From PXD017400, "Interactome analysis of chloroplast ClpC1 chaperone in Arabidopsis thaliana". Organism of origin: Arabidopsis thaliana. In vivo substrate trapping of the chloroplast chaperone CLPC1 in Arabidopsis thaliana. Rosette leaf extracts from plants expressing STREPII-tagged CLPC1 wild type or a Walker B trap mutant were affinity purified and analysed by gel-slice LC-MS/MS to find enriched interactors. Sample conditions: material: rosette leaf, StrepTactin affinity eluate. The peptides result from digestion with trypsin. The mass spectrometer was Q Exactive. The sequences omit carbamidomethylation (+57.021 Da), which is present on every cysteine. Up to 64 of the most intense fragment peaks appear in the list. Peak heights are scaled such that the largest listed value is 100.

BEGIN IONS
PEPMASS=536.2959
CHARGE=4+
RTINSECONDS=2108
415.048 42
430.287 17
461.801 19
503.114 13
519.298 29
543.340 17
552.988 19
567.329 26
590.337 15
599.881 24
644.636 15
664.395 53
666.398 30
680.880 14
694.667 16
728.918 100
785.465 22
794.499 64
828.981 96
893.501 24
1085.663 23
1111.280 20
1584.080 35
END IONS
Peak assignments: {"461.801": "y8 2+", "543.340": "y9 2+", "552.988": "y14 3+", "567.329": "y5", "599.881": "y10 2+", "664.395": "y11 2+", "666.398": "y6", "728.918": "y12 2+", "785.465": "y13 2+", "794.499": "y7", "828.981": "y14 2+", "893.501": "y15 2+", "1085.663": "y9"}
Proposed peptides:
1. GVEAESIEELYKKVHAAIR - secure
PTMs: none | Formula: C95H156N26O30 | Bond coverage: 11 of 18 | Precursor neutral mass: 2141.154 Da | Residues whose order the peaks leave open: G1-A4, H15-R19